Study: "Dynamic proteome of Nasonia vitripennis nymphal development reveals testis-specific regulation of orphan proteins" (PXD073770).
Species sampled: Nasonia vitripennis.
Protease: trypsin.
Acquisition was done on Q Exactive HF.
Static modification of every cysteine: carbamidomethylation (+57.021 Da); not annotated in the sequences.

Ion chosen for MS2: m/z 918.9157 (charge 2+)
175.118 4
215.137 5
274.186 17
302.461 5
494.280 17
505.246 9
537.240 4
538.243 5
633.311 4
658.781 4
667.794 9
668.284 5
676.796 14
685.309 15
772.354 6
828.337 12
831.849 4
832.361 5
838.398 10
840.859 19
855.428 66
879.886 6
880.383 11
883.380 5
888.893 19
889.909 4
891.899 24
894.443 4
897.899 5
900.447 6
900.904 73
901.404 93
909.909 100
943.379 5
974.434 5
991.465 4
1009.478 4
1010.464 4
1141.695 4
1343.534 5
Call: IAANDNGGDDREDRYR
Estimated confidence: probable
Mods: none | Molecular formula: C72H113N27O30 | Monoisotopic mass: 1835.8147 Da | Error: +1.2 ppm | Protein: RRM domain-containing protein (100115497, A0A7M7M6K2) | Protein positions: 191-206 | Order taken from the database: I1-D5, N6-D9, R11-D13, R14-Y15
Peaks accounted for: 175.118 is y1, 494.280 is y3, 894.443 is y6, 1009.478 is y7, 676.796 is y11++, 828.337 is b9, 943.379 is b10, 1343.534 is b13, 831.849 is b15++, 991.465 is y7-H2O, 667.794 is y11-H2O++, 668.284 is y11-NH3++, 909.909 is precursor-H2O++